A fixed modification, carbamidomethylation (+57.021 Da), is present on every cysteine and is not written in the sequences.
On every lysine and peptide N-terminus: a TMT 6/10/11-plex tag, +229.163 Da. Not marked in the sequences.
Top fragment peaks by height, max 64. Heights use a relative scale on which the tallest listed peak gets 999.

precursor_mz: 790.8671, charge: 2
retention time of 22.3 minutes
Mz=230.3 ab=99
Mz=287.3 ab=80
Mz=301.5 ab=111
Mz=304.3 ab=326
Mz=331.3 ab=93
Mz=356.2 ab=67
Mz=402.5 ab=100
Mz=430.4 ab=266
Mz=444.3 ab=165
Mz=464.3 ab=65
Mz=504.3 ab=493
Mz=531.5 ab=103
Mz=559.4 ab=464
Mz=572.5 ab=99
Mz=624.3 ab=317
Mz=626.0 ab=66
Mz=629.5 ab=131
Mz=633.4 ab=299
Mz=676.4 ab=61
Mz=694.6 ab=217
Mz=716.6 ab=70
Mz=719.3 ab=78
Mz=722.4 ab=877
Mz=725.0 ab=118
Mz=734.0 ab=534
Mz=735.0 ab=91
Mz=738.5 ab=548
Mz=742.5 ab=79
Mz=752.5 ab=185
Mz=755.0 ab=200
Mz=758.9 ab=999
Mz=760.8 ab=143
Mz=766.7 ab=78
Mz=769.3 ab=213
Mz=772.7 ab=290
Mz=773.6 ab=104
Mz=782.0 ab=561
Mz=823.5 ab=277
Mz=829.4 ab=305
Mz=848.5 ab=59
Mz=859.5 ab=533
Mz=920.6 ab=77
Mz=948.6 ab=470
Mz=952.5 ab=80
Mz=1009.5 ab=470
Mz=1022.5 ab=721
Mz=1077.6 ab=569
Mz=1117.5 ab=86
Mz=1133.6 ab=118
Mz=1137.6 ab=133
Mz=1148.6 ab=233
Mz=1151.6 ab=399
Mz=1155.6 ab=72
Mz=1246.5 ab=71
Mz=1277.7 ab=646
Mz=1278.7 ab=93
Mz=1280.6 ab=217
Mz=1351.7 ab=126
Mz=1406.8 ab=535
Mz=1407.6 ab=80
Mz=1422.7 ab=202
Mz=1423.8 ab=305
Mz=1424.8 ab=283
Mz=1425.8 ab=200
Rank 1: AEEYPEEAEER (near certain)
Elemental formula: C64[13C]4H102N15[15N]O27; Theoretical neutral mass: 1579.7205 Da; Error: -0.5 ppm; Backbone bonds with an ion: 9 of 10; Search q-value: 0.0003; Organism: Mus musculus; Neutral mass: 1579.720 Da; Residues whose order the peaks leave open: P5-E6
Peaks accounted for:
y(2) 304.3
y(4) 504.3
y(5) 633.4
y(7) 859.5
y(8) 1022.5
y(9) 1151.6
y(10) 1280.6
b(1) 301.5
b(2) 430.4
b(3) 559.4
b(4) 722.4
b(6) 948.6
b(7) 1077.6
b(8) 1148.6
b(9) 1277.7
b(10) 1406.8
y(2)-NH3 287.3
y(9)-H2O 1133.6
a(3) 531.5
a(6) 920.6
p-H2O++ 782.0
b(9) 13C 1278.7
b(10) 13C 1407.6

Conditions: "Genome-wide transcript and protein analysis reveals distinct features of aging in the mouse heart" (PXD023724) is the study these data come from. The biological material was derived from Mus musculus. Experimental condition: strain: Diversity Outbred; material: heart; mixed in run: 10 mice of ages 6, 12 and 18 months, both sexes. Proteolysis: trypsin. Fragmentation: CID; instrument: Orbitrap Fusion. Fragment m/z values are accurate only to about 0.5.